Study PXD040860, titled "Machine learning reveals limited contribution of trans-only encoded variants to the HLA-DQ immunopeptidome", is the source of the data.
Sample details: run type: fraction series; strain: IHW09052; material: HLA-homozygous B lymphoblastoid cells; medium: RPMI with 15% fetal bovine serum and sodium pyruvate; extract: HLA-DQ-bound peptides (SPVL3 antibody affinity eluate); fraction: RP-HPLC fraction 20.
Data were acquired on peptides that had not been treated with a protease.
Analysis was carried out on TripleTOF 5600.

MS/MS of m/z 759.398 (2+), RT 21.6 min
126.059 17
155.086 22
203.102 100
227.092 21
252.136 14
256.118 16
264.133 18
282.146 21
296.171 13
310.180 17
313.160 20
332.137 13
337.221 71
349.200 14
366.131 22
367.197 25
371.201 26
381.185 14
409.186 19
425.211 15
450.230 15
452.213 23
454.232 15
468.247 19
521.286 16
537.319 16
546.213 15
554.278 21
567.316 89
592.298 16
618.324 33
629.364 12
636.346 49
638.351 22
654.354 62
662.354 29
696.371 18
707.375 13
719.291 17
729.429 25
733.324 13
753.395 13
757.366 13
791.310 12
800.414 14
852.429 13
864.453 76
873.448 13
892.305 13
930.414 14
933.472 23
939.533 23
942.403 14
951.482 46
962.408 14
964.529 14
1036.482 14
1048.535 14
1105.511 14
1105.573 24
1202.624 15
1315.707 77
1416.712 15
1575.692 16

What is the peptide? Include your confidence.
* SPAPTTVPEAPGPLPS - 99%

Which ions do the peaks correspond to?
y2 at 203.10, y6 at 567.32, y7 at 638.35, y9 at 864.45, b5 at 454.23, b7 at 654.35, b10 at 951.48, b11 at 1048.54, b12 at 1105.57, b13 at 1202.62, b14 at 1315.71, b7-H2O at 636.35, b10-H2O at 933.47, int PGP at 252.14, int PAPT at 367.20, int PEAPG at 452.21, int PAPTT at 468.25

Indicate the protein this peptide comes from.
Low-density lipoprotein receptor-related protein 10 (LRP10, Q7Z4F1), residues 628 to 643.

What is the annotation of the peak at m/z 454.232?
m/z 454.232 is b5: the first 5 residues (SPAPT), charge 1+.